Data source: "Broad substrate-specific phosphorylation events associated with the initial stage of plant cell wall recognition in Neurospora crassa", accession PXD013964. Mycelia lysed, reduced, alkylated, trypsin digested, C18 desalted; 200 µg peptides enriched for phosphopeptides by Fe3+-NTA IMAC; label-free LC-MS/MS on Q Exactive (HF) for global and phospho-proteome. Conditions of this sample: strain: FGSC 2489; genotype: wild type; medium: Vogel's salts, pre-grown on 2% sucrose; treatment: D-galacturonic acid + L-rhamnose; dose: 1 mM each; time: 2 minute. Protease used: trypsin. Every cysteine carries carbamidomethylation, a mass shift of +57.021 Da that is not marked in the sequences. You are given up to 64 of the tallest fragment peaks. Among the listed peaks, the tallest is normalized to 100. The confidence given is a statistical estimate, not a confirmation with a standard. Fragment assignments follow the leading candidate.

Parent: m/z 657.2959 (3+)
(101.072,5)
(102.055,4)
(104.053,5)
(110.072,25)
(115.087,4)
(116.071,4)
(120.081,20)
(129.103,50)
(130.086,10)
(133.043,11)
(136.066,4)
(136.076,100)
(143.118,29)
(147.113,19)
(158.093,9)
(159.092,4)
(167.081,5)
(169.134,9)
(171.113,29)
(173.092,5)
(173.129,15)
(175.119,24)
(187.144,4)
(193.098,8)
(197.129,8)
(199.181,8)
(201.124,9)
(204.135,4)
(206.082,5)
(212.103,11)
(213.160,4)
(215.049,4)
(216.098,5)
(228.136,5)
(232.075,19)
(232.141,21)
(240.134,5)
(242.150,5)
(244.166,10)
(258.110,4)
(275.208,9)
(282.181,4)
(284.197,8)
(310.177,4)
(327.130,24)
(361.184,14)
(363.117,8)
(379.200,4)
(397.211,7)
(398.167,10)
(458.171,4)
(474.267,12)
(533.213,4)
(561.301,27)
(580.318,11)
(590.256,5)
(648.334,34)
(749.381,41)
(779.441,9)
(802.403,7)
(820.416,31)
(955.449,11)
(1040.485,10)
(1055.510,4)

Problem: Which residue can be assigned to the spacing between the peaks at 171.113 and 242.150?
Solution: With a residue mass of 71.037, alanine (A) matches the gap of 71.037.

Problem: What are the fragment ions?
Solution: 175.12 is y(1) +R | 232.14 is y(2) +G | 361.18 is y(3) +E | 474.27 is y(4) +I | 561.30 is y(5) +S | 648.33 is y(6) +S | 749.38 is y(7) +T | 820.42 is y(8) +A | 171.11 is b(2) +AV | 242.15 is b(3) +A | 158.09 is y(1)-NH3 | 802.40 is y(8)-H2O | 143.12 is a(2) | 173.09 is int AT | 173.13 is int SI-CO | 201.12 is int SI | 212.10 is int PN | 232.08 is int AC | 327.13 is int PND | 363.12 is int ACM | 398.17 is int PNDA | 458.17 is int MPND | 102.06 is immonium E | 104.05 is immonium M | 133.04 is immonium C(cam) | 136.08 is immonium Y

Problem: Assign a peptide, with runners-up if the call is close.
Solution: AVACMPNDAGYATSSIEGR, probability 99%

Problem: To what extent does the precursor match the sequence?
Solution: The computed m/z is 657.2963; the error is therefore -0.6 ppm.